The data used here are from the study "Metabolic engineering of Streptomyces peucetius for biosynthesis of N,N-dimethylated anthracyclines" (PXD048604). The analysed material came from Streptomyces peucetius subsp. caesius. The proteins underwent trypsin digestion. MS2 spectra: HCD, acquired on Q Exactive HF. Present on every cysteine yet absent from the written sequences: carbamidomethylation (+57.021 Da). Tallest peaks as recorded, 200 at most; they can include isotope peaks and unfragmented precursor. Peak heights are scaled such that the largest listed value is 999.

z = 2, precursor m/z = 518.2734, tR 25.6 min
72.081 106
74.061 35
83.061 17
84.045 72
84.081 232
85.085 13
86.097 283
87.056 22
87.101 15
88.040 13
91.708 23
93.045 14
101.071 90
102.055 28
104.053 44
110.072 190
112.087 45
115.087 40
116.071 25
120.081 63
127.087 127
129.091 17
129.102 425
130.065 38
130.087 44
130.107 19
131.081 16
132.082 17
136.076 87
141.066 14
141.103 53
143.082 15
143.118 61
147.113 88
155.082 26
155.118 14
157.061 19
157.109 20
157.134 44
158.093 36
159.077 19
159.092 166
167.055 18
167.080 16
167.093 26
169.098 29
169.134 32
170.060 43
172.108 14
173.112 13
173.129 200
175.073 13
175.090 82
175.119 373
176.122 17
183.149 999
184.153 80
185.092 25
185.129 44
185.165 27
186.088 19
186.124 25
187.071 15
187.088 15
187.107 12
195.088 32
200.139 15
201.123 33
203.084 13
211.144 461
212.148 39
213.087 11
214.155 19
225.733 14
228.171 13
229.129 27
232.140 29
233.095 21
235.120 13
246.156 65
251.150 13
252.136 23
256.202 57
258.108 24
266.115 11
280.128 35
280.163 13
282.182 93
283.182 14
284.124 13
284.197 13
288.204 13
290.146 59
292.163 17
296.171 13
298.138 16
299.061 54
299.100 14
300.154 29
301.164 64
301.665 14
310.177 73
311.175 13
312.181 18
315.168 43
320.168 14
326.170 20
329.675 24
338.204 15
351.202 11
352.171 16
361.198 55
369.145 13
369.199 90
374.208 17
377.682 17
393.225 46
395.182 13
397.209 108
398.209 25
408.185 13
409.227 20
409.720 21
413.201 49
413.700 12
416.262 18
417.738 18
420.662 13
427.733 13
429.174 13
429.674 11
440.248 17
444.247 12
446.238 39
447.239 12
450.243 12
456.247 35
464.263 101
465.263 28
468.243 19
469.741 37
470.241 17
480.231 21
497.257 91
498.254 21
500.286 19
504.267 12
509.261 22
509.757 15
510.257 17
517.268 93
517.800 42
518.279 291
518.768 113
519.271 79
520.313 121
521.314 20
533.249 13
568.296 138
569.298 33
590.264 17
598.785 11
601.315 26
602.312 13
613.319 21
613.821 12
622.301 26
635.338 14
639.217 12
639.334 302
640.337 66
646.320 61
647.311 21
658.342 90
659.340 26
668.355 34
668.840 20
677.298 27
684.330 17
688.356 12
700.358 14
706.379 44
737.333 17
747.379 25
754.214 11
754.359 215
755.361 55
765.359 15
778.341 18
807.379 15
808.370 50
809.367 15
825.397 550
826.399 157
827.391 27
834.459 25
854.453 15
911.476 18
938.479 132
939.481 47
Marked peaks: 84.045 is Imm-Q-17, 86.097 is Imm-L/I, 87.101 is Imm-L/I iso1, 88.040 is Imm-D, 101.071 is Imm-Q, 110.072 is Imm-H, 112.087 is Imm-R-17, 115.087 is int AA-28, 143.082 is int AA, 157.109 is y_1-18, 157.134 is int LA-28, 158.093 is y_1-17, 159.077 is int AD-28, 167.093 is int GH-28, 175.119 is y_1, 176.122 is y_1 iso1, 183.149 is a_2, 184.153 is a_2 iso1, 185.129 is int LA, 186.088 is int QG, 187.071 is int AD, 195.088 is int GH, 211.144 is b_2, 212.148 is b_2 iso1, 258.108 is int ADA, 282.182 is b_3, 300.154 is int LAD, 312.181 is y_2, 320.168 is y_6(2+), 352.171 is y_3-17, 369.199 is y_3, 377.682 is y_7(2+), 397.209 is b_4, 398.209 is b_4 iso1, 413.201 is y_8(2+), 413.700 is y_8(2+) iso1, 440.248 is a_5, 468.243 is b_5, 469.741 is y_9(2+), 470.241 is y_9(2+) iso1, 480.231 is y_4-17, 497.257 is y_4, 509.261 is prec-18(2+), 568.296 is y_5, 569.298 is y_5 iso1, 622.301 is y_6-17, 639.334 is y_6, 640.337 is y_6 iso1, 737.333 is y_7-17, 754.359 is y_7, 755.361 is y_7 iso1, 807.379 is y_8-18, 808.370 is y_8-17, 809.367 is y_8-17 iso1, 825.397 is y_8, 826.399 is y_8 iso1, 938.479 is y_9, 939.481 is y_9 iso1
What it could be:
#1 PLADAAQGHR (very high, 99%)
Elemental formula: C43H70N16O14
Calculated mass: 1034.5257 Da
Bond coverage: 9 of 9
Measured neutral mass: 1034.532 Da
Residues the ladder does not order: none